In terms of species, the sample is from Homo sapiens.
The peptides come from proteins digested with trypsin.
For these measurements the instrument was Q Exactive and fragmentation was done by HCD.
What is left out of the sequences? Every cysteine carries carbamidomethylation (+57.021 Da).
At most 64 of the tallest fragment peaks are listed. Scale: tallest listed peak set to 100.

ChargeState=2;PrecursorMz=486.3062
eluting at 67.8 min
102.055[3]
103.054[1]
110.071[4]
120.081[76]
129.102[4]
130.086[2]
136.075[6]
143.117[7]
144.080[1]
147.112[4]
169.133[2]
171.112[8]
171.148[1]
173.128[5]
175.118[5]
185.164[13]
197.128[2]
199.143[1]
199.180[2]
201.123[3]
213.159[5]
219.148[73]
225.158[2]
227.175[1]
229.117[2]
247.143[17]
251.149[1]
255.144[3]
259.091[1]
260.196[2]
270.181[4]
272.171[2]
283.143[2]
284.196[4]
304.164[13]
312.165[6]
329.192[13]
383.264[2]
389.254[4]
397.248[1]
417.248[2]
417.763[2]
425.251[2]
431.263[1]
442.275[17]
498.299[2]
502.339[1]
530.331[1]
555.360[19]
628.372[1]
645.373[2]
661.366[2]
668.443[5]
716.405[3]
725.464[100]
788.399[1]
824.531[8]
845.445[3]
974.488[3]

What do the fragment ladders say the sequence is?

The precursor ion (m/z 486.3062, charge 2+) has a neutral mass of 970.598 Da.

Series: y; read from: C-terminus; start: water plus a proton (19.018):
y1 175.118: +156.100 = R
y2 272.171: +97.053 = P
y3 329.192: +57.021 = G
y4 442.275: +113.083 = L/I
y5 555.360: +113.085 = L/I
y6 668.443: +113.083 = L/I
y7 725.464: +57.021 = G
y8 824.531: +99.067 = V
Remaining mass between the last y ion and MH+: 147.07 = F

b series from the N-terminal end, starting value H+ (1.007):
b2 247.143: +246.136 = tentatively F + V, order unknown
b3 304.164: +57.021 = G
b4 417.248: +113.084 = L/I
b5 530.331: +113.083 = L/I

Answer: the peptide is FVGLLIGPR, with calculated mass 970.596 Da. The mass differences alone cannot distinguish L from I.

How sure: 0.99
What each peak is:
m/z 120.08: immonium F
m/z 143.12: internal GL-CO
m/z 171.11: internal GL
m/z 175.12: y1
m/z 199.18: internal LL-CO
m/z 219.15: a2
m/z 227.18: internal LL
m/z 247.14: b2
m/z 255.14: y2-NH3
m/z 270.18: internal VGL
m/z 272.17: y2
m/z 284.20: internal GLL
m/z 304.16: b3
m/z 312.17: y3-NH3
m/z 329.19: y3
m/z 383.26: internal VGLL
m/z 389.25: a4
m/z 417.25: b4
m/z 425.25: y4-NH3
m/z 442.28: y4
m/z 502.34: a5
m/z 530.33: b5
m/z 555.36: y5
m/z 668.44: y6
m/z 725.46: y7
m/z 824.53: y8